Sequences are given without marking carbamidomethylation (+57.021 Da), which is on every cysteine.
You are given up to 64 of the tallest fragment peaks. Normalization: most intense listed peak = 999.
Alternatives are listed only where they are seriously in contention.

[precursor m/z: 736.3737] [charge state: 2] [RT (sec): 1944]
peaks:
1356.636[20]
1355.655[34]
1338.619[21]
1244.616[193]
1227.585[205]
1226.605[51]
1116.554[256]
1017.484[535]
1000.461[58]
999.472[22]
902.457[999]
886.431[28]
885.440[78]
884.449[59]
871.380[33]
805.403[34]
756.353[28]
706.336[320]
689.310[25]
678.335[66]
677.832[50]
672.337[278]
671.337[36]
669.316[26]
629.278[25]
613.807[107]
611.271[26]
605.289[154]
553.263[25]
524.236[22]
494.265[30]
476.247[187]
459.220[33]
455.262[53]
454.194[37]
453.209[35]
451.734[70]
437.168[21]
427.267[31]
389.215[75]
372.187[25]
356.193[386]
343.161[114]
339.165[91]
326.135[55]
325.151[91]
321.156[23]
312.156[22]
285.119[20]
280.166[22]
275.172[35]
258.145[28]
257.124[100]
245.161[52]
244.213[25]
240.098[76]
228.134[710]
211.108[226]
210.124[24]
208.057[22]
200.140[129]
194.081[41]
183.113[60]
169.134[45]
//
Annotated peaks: y2 = 275.172; y3 = 389.215; y4 = 476.247; y5 = 605.289; y6 = 706.336; y7 = 805.403; y8 = 902.457; y8++ = 451.734; y9 = 1017.484; y10 = 1116.554; y11 = 1244.616; b2 = 228.134; b3 = 356.193; b4 = 455.262; y2-NH3 = 258.145; y3-NH3 = 372.187; y4-NH3 = 459.220; y6-NH3 = 689.310; y8-H2O = 884.449; y8-NH3 = 885.440; y9-H2O = 999.472; y9-NH3 = 1000.461; y11-H2O = 1226.605; y11-NH3 = 1227.585; y11-H2O++ = 613.807; y12-NH3 = 1355.655; y12-H2O++ = 677.832; b2-H2O = 210.124; b2-NH3 = 211.108; b3-NH3 = 339.165; b5-NH3 = 553.263; a2 = 200.140; a4 = 427.267; internal QQ = 257.124; internal VDP = 312.156; internal QVD = 343.161; y12-H2O++ isotope = 678.335
Best hit: VQQVDPVTESNQK 0.99
Mods: none | Formula: C61H102N18O24 | Precursor error: +1.0 ppm | Matched intensity: 82% | Bonds covered: 10 of 12 | Protein's organism: Entamoeba histolytica | Order not fixed by the main ion series: V1-Q2, Q12-K13

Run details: Species of origin: Entamoeba histolytica HM-1:IMSS. Digestion was done with trypsin. Analysis was carried out on Orbitrap Fusion Lumos.